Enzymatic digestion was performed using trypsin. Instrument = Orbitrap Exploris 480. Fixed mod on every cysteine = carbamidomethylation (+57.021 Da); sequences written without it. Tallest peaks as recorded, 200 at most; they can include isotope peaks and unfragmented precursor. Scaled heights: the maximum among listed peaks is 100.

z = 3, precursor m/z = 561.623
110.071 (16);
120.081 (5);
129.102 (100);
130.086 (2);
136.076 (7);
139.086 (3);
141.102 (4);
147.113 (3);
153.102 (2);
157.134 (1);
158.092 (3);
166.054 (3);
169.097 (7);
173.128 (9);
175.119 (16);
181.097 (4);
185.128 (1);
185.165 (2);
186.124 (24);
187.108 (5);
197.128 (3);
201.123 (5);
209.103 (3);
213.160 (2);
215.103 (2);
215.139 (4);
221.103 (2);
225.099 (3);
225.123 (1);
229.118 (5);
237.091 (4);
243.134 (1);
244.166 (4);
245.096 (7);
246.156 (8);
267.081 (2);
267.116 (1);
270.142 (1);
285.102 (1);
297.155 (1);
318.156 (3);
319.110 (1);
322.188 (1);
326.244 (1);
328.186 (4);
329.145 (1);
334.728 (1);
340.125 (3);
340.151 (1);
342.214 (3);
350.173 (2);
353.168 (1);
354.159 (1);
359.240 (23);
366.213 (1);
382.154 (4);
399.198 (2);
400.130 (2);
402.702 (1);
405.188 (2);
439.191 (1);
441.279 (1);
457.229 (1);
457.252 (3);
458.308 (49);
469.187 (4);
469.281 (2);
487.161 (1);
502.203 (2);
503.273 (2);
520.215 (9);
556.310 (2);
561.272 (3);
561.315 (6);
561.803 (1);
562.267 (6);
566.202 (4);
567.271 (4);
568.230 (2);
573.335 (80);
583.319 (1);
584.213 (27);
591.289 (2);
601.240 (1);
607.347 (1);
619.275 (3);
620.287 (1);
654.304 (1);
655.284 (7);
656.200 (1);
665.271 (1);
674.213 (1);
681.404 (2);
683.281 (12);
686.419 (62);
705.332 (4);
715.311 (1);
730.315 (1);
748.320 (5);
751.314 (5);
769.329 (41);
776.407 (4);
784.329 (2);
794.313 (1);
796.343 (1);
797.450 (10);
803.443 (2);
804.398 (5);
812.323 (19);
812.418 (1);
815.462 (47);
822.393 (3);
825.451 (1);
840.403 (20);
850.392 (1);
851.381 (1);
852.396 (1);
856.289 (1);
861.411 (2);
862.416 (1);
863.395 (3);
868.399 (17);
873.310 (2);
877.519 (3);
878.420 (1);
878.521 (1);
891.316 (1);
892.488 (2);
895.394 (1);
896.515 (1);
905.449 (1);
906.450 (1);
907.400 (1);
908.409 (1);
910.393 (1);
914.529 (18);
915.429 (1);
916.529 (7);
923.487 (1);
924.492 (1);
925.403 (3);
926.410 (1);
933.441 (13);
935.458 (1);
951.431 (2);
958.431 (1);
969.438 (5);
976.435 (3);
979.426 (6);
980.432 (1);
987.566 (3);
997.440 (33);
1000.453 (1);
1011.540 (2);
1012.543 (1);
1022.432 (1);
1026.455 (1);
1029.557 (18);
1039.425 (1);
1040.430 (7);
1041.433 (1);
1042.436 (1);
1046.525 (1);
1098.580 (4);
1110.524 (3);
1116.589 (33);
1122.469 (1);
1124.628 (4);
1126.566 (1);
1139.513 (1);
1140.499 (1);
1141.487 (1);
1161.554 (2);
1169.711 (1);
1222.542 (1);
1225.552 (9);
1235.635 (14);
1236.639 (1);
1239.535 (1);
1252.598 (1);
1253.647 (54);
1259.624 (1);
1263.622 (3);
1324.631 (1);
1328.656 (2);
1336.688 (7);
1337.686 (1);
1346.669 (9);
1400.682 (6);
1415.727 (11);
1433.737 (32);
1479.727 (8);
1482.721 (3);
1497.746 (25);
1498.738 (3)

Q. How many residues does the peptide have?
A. Number of residues: 15.

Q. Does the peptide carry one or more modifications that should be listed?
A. Yes. Modification(s): oxidation on M4.

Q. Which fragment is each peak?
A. 110.071 H immonium, 157.134 internal LA-28, 158.092 y1-17, 169.097 b2-17, 175.119 y1, 185.128 internal LA, 185.165 internal VL-28, 186.124 b2, 187.108 internal DV-28, 201.123 internal VE-28, 213.160 internal VL, 215.103 internal DV, 215.139 internal EL-28, 225.099 internal HS, 225.123 internal EL-18, 229.118 internal VE, 243.134 internal EL, 245.096 internal PM[Oxidation], 246.156 y2, 285.102 internal M[Oxidation]H, 328.186 internal LDV, 340.125 internal HSD, 342.214 y3-17, 359.240 y3, 366.213 b4-64, 382.154 internal PM[Oxidation]H, 439.191 internal HSDV, 441.279 y4-17, 457.229 internal DVEL, 458.308 y4, 469.187 internal PM[Oxidation]HS, 487.161 internal M[Oxidation]HSD, 503.273 b5-64, 556.310 y5-17, 567.271 b5, 573.335 y5, 584.213 internal PM[Oxidation]HSD, 654.304 b6, 683.281 internal PM[Oxidation]HSDV, 686.419 y6, 705.332 b7-64, 751.314 b7-18, 769.329 b7, 797.450 y7-18, 804.398 b8-64, 815.462 y7, 840.403 a8, 850.392 b8-18, 868.399 b8, 896.515 y8-18, 914.529 y8, 933.441 b9-64, 979.426 b9-18, 980.432 b9-18 isotope, 997.440 b9, 1011.540 y9-18, 1012.543 y9-18 isotope, 1029.557 y9, 1046.525 b10-64, 1098.580 y10-18, 1110.524 b10, 1116.589 y10, 1161.554 b11-64, 1225.552 b11, 1235.635 y11-18, 1236.639 y11-18 isotope, 1253.647 y11, 1324.631 b12, 1336.688 y12-64, 1337.686 y12-64 isotope, 1400.682 y12, 1433.737 y13-64, 1479.727 y13-18, 1497.746 y13, 1498.738 y13 isotope

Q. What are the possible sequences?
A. GKPM[Oxidation]HSDVELDVLAR
Reliability: 0.98
Alternative assignments: -